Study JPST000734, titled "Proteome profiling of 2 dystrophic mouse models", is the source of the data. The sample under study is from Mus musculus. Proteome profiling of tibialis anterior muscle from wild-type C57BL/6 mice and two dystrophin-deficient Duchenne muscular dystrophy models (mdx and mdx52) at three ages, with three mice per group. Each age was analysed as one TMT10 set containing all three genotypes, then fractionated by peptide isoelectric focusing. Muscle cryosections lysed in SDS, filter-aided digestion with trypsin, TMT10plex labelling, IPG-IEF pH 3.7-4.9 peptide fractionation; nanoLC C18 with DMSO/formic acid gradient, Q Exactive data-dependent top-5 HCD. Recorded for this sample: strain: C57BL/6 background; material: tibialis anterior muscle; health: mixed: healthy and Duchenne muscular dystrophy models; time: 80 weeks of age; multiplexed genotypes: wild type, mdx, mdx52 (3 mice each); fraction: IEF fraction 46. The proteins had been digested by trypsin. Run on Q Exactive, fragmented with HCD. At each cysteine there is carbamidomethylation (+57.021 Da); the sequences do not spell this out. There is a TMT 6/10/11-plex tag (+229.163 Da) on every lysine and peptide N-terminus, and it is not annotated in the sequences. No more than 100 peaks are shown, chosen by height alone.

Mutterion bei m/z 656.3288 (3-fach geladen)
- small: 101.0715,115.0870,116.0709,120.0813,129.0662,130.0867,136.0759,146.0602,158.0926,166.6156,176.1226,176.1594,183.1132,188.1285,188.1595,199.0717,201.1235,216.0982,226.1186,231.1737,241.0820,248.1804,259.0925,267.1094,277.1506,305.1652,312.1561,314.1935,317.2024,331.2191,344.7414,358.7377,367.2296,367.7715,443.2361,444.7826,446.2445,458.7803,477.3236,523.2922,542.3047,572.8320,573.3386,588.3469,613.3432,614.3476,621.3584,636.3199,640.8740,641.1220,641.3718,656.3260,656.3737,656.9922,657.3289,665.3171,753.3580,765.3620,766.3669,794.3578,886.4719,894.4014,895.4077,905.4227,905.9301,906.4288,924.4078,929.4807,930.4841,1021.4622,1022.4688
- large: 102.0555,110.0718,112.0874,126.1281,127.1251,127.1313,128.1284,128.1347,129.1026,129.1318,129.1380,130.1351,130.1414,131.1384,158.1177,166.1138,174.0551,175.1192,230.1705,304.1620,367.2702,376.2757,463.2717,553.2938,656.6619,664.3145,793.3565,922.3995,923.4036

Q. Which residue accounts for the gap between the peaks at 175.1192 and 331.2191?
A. The match is arginine (R): gap 156.0999, residue mass 156.1011.

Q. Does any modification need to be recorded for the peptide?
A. Yes, the peptide bears dioxidation on W3.

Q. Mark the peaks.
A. 102.06 is immonium E; 112.09 is immonium R-NH3; 126.13 is reporter; 127.13 is reporter; 127.13 is reporter; 128.13 is reporter; 128.13 is reporter; 129.13 is reporter; 129.14 is reporter; 130.14 is reporter; 130.14 is reporter; 131.14 is reporter; 158.09 is y1-NH3; 166.11 is y2^2+; 166.62 is y2^2+ 13C; 175.12 is y1; 176.12 is y1 13C; 230.17 is cleaved tag; 231.17 is cleaved tag 13C; 314.19 is y2-NH3; 317.20 is b1; 331.22 is y2; 443.24 is y3-NH3; 446.24 is b2; 523.29 is y9^2+; 542.30 is y4-NH3; 613.34 is y5-NH3; 636.32 is a3; 656.33 is prec^3+; 664.31 is b3; 665.32 is b3 13C; 765.36 is a4; 766.37 is a4 13C; 793.36 is b4; 794.36 is b4 13C; 894.40 is a5; 895.41 is a5 13C; 922.40 is b5; 923.40 is b5 13C; 924.41 is b5 13C2; 929.48 is y8-NH3; 930.48 is y8-NH3 13C; 1021.46 is b6; 1022.47 is b6 13C

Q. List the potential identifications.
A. SEW(diox)EEVTNTAVERR
Confidence: highly likely, 90%

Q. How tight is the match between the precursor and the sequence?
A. Against the calculated m/z of 656.3271, the error is +2.6 ppm.